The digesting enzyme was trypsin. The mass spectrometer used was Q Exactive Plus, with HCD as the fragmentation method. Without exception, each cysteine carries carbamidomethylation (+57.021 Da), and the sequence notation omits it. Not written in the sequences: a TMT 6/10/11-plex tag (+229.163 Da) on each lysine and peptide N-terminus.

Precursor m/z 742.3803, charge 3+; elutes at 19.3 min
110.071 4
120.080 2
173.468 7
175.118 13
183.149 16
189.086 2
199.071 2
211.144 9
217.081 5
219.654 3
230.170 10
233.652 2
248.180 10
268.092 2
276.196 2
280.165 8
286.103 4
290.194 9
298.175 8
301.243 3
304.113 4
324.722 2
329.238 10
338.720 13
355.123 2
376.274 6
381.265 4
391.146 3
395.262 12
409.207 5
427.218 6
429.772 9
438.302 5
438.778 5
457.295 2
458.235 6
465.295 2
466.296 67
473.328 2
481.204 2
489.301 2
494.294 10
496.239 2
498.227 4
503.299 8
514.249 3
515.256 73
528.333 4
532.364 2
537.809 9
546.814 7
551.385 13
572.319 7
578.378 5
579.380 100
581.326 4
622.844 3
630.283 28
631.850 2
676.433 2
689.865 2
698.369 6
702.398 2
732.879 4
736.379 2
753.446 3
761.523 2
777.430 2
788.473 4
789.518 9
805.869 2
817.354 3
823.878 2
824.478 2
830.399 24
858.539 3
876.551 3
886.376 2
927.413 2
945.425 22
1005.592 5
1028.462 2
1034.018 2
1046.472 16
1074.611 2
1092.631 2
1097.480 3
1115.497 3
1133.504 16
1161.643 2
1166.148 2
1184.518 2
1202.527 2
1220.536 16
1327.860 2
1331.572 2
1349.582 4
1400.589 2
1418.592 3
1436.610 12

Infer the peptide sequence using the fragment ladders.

The precursor's neutral mass is 2224.119 Da, given m/z 742.3803 and charge 3+.

y series, C-terminal residue first, counted from water plus a proton (19.018):
y1 175.118: +156.100 = R
y? 458.235: +283.117 = a gap that fits P + W (order open)
y? 515.256: +57.021 = G
y? 630.283: +115.027 = D
y? 830.399: +200.116 = a gap that fits L/I + S, or T + V (order open)
y? 945.425: +115.026 = D
y? 1046.472: +101.047 = T
y? 1133.504: +87.032 = S
y? 1220.536: +87.032 = S
y? 1349.582: +129.046 = E
y? 1436.610: +87.028 = S
Final y -> MH+: 788.52 = an open gap

b ions, from the N-terminus, starting at a proton (1.007):
b1 329.238: +328.231 = V with the terminal +229.16
b2 466.296: +137.058 = H
b3 579.380: +113.084 = L/I
b4 676.433: +97.053 = P
b5 789.518: +113.085 = L/I
b6 876.551: +87.033 = S
b7 1005.592: +129.041 = E
b8 1092.631: +87.039 = S

Sequence with mass gaps: VHLPLSESSTD{200.116}DG{283.117}R. L = Leu or Ile.

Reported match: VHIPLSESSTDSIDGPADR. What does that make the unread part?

200.116: SI, 200.116 by calculation
283.117: PAD, 283.117 by calculation
Total: 2224.117 Da calculated, 2224.119 Da from the precursor.

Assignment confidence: firm, 99%
Matched peaks:
579.380 → b(3)
515.256 → y(5)
466.296 → b(2)
630.283 → y(6)
830.399 → y(8)
945.425 → y(9)
1133.504 → y(11)
1046.472 → y(10)
1220.536 → y(12)
183.149 → internal-IP-CO
338.720 → b(4)++
551.385 → a(3)
175.118 → y(1)
1436.610 → y(14)
395.262 → b(5)++
494.294 → b(7)-H2O++
329.238 → b(1)
230.170 → whole tag
789.518 → b(5)
290.194 → b(3)++
211.144 → internal-IP
429.772 → b(6)-H2O++
537.809 → b(8)-H2O++
503.299 → b(7)++
280.165 → internal-PLS-H2O
298.175 → internal-PLS
546.814 → b(8)++
698.369 → b(11)++
458.235 → y(4)
427.218 → internal-PLSE
1005.592 → b(7)
438.778 → b(6)++
217.081 → internal-SE
438.302 → a(2)
732.879 → b(12)-H2O++
304.113 → internal-SES
1349.582 → y(13)
110.071 → imm H
581.326 → b(9)-H2O++
286.103 → internal-SES-H2O
498.227 → y(5)-NH3
301.243 → a(1)
514.249 → internal-PLSES
876.551 → b(6)
391.146 → internal-SESS
858.539 → b(6)-H2O
1115.497 → y(11)-H2O
1418.592 → y(14)-H2O
1092.631 → b(8)
823.878 → y(16)++
736.379 → precursor-H2O+++
927.413 → y(9)-H2O
1202.527 → y(12)-H2O
189.086 → internal-ST
199.071 → internal-SE-H2O
233.652 → b(2)++
676.433 → b(4)
1331.572 → y(13)-H2O
761.523 → a(5)
1074.611 → b(8)-H2O
1028.462 → y(10)-H2O
631.850 → b(10)-H2O++
1161.643 → b(9)-H2O